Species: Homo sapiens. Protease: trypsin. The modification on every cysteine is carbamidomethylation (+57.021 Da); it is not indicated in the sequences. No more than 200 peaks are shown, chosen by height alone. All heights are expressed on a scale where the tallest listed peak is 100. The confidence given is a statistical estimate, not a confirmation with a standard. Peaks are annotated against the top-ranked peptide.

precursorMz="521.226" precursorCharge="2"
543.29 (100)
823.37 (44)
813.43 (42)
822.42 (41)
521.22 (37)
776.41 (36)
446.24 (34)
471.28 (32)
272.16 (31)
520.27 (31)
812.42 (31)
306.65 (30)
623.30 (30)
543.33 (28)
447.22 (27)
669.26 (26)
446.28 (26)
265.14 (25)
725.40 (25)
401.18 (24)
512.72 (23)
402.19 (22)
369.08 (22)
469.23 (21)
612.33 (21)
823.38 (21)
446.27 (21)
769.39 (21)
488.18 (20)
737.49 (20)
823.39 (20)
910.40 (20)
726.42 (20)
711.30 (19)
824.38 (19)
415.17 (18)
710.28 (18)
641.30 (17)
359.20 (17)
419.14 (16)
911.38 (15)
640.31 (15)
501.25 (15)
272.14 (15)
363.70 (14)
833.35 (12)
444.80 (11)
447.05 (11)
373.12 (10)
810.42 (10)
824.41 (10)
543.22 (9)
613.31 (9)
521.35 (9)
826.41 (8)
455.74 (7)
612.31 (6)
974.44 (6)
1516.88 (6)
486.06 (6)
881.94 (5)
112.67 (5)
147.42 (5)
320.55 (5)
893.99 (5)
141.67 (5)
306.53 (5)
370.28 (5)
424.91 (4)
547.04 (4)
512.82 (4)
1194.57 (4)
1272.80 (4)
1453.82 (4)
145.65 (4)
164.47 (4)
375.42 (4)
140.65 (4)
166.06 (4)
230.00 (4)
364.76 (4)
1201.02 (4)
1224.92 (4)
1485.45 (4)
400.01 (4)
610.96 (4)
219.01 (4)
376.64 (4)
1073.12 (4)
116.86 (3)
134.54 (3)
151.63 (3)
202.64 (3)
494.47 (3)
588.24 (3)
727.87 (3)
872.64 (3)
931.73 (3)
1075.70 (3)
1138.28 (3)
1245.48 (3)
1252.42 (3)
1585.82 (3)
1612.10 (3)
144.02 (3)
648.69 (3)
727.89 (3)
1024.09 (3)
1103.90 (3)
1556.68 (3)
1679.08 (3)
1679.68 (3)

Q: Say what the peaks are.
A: y3 +SPR = 359.20, y4 +S = 446.24, y5 +P = 543.29, y6 +S(+79.97) = 710.28, y7 +L = 823.37, y8 +S = 910.40, y6-H3PO4 = 612.31, y6-H3PO4++ = 306.65, y7-H3PO4 = 725.40, y8-H3PO4 = 812.42, b4-H3PO4 = 401.18, parent-NH3++ = 512.72, parent++ = 521.22

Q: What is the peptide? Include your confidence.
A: MSLS(+79.97)PSSPR
ID confidence: high

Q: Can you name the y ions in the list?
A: y3, y4, y5, y6, y7 and y8.

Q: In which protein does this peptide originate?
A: Ankyrin repeat and LEM domain-containing protein 2 (ANKLE2, Q86XL3), residues 801 to 809.